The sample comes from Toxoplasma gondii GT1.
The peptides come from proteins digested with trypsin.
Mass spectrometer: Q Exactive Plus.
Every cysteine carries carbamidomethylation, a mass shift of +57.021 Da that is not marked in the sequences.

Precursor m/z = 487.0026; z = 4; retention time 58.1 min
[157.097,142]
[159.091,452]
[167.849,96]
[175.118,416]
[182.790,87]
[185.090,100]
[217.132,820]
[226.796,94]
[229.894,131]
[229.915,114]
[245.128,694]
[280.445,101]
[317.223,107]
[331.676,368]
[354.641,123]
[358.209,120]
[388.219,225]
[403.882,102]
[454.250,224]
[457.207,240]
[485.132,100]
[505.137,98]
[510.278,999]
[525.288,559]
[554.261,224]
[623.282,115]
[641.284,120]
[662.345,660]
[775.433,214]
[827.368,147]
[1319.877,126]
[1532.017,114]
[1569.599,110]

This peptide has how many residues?
It has 17 residues.

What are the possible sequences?
SPPPFDWVPFLHAAAHR
Certainty: firm, 99%

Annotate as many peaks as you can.
175.118: y1
454.250: y4
525.288: y5
662.345: y6
331.676: y6++
775.433: y7
388.219: y7++
510.278: y9++
185.090: b2
641.284: b6
827.368: b7
623.282: b6-H2O
157.097: a2
217.132: int(PF-CO)
245.128: int(PF)
358.209: int(PFL)
457.207: int(PPFD)
554.261: int(PPPFD)
159.091: immonium W

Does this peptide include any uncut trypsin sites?
None.

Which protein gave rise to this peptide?
Transmembrane protein (TGGT1_305810, S7VWD6), residues 107 to 123.

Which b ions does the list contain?
b2, b6 and b7.

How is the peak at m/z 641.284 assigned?
m/z 641.284 is due to b6, that is, the first 6 residues (SPPPFD), charge 1+.